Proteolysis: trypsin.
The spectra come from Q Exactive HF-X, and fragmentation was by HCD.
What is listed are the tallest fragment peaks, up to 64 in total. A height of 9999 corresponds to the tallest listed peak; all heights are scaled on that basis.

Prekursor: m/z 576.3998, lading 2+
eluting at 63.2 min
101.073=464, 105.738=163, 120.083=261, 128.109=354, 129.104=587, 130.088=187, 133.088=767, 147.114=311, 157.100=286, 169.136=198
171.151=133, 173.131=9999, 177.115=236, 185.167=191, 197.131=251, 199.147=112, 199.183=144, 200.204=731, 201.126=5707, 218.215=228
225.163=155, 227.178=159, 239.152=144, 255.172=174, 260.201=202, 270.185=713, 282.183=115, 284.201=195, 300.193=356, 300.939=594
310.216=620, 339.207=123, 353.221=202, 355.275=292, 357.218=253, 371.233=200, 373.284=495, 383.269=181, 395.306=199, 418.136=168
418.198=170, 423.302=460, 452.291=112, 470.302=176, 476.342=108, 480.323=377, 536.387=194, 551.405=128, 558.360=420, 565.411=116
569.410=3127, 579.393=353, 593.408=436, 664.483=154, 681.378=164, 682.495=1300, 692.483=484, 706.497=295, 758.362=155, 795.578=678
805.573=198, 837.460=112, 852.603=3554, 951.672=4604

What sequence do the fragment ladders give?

The precursor has m/z 576.3998 and charge 2+, which gives a neutral mass of 1150.785 Da.

Start at 19.018 (water plus a proton) and follow the y series from the C-terminus:
y1 147.114: +128.096 = K
y2 260.201: +113.087 = L/I
y3 373.284: +113.083 = L/I
y5 569.410: +196.126 = a gap consistent with P + V
y6 682.495: +113.085 = L/I
y7 795.578: +113.083 = L/I
y8 852.603: +57.025 = G
y9 951.672: +99.069 = V
From the final y ion to the full peptide (MH+): 200.12 = a gap consistent with L/I + S, or T + V

The b-ion series, read from the N-terminus, with a start of 1.007 (one proton):
b2 201.126: +200.119 = a gap consistent with L/I + S, or T + V
b3 300.193: +99.067 = V
b4 357.218: +57.025 = G
b5 470.302: +113.084 = L/I

These singly charged ions give only part of the sequence: <200.119>VGLL<196.126>LLK. L is written for L/I.

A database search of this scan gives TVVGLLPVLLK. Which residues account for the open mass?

200.119 = TV (calculated 200.116)
196.126 = PV (calculated 196.121)
Calculated mass 1150.769 Da; observed 1150.785 Da.

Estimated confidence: almost certain
Interpreted peaks: 147.114 is y1, 260.201 is y2, 373.284 is y3, 569.410 is y5, 682.495 is y6, 795.578 is y7, 852.603 is y8, 951.672 is y9, 476.342 is y9²⁺, 201.126 is b2, 300.193 is b3, 357.218 is b4, 470.302 is b5, 129.104 is y1-H2O, 130.088 is y1-NH3, 355.275 is y3-H2O, 282.183 is b3-H2O, 339.207 is b4-H2O, 452.291 is b5-H2O, 173.131 is a2, 157.100 is int(VG), 169.136 is int(PV-CO), 171.151 is int(VV-CO), 197.131 is int(PV), 199.147 is int(VV), 199.183 is int(LL-CO), 227.178 is int(LL), 270.185 is int(VGL), 284.201 is int(GLL), 310.216 is int(LPV), 383.269 is int(VGLL), 423.302 is int(LLPV)